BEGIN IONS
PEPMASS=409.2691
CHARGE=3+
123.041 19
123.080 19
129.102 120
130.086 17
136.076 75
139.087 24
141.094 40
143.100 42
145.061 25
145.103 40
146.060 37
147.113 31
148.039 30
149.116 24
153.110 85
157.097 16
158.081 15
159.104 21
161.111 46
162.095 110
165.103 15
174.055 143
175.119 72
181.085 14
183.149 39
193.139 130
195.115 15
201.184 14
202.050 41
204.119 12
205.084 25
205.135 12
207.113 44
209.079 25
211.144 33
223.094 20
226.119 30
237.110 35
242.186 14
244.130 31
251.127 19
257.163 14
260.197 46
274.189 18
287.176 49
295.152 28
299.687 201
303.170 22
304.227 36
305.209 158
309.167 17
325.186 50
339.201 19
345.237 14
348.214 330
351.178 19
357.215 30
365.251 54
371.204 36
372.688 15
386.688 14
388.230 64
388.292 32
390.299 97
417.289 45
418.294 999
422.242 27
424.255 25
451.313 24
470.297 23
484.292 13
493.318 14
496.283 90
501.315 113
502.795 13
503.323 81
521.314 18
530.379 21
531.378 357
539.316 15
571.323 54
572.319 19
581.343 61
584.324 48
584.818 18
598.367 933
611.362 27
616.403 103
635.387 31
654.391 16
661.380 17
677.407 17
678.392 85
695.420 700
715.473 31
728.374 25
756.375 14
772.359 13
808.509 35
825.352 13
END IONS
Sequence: [+304.2054]-ILPPLNVR
Probability correct: 99%
Chemical formula: C50[13C]7H100N15[15N]O13
Theoretical neutral mass: 1224.7861 Da
Matched intensity: 60%
Bond coverage: 7 of 7
Organism: Phaeodactylum tricornutum
Precursor neutral mass: 1224.785 Da
Explained peaks:
418.294: b_1
598.367: y_5
695.420: y_6
531.378: b_2
348.214: y_6²⁺
299.687: y_5²⁺
501.315: y_4
390.299: a_1
678.392: y_6-NH3
175.119: y_1
388.230: y_3
581.343: y_5-NH3
325.186: int(PLN)
183.149: int(LP-CO)
371.204: y_3-NH3
808.509: y_7
211.144: int(LP)
422.242: int(PPLN)
424.255: int(PLNV)
274.189: y_2
257.163: y_2-NH3
484.292: y_4-NH3

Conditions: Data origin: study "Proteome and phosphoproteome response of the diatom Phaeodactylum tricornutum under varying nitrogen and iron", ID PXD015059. The sample was taken from Phaeodactylum tricornutum. Experimental condition: material: cells. The protease used was trypsin. Acquired on LTQ Orbitrap Velos.